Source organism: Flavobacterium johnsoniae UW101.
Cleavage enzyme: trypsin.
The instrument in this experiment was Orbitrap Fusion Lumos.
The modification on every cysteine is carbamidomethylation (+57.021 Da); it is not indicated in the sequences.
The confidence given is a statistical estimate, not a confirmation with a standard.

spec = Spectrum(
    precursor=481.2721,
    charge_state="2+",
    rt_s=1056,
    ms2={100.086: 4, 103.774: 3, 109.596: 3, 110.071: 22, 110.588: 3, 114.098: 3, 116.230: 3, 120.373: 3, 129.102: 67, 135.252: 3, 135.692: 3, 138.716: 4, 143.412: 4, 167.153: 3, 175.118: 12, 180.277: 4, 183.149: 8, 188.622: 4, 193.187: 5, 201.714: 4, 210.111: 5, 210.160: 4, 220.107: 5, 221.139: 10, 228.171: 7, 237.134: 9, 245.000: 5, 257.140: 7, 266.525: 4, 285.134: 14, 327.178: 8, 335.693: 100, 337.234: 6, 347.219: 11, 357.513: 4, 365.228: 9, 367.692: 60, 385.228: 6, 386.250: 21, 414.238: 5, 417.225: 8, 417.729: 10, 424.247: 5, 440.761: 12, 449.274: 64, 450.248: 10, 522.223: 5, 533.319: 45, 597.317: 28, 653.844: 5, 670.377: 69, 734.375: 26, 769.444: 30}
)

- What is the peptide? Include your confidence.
  KVHFKM(ox)R
Match confidence: very high

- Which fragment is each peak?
  Imm-H at 110.071; y1 at 175.118; b2-H2O at 210.160; b2 at 228.171; y5-CH4SO 2+ at 335.693; a3 at 337.234; b3-H2O at 347.219; b3 at 365.228; y5 2+ at 367.692; y6-CH4SO 2+ at 385.228; y3-CH4SO at 386.250; y6 2+ at 417.225; precursor-CH4SO 2+ at 449.274; y3 at 450.248; y4-CH4SO at 533.319; y4 at 597.317; y5-CH4SO at 670.377; y5 at 734.375; y6-CH4SO at 769.444

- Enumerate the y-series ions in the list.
  y1, y3, y4, y5 and y6.

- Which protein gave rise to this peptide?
  cytochrome-c oxidase (Fjoh_1640, A5FJE3), residues 228 to 234.